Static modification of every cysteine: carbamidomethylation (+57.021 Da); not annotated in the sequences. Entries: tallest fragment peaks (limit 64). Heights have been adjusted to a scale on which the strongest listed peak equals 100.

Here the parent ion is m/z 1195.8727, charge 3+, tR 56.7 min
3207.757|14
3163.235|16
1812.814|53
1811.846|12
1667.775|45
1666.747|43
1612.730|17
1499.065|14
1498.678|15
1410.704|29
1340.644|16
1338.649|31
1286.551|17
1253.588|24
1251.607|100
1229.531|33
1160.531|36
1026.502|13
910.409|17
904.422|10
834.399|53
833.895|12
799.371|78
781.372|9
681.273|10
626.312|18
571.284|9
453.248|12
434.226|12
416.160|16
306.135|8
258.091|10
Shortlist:
1. (+43.01)-QMSVNSSIMGMQGPNLSNPCASPQVQPMHSEAK (confidence 0.60)
2. something unlisted (confidence 0.40)
Precursor neutral mass: 3584.596 Da
Fragment matches: 1251.607 (y11) | 799.371 (y7) | 1666.747 (y15) | 1338.649 (y12) | 626.312 (y11^2) | 910.409 (y8-NH3) | 416.160 (int(PCAS)) | 1026.502 (y9) | 453.248 (int(PQVQ)) | 434.226 (y4) | 833.895 (y15^2) | 258.091 (int(PC)) | 781.372 (y7-H2O) | 571.284 (y5)

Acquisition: Source organism: Homo sapiens. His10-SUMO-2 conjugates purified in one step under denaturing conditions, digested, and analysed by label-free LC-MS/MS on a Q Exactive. Recorded for this sample: strain: U2OS; extract: His10-SUMO-2 conjugate purification (denaturing). Digestion enzyme: trypsin. Ions fragmented via HCD.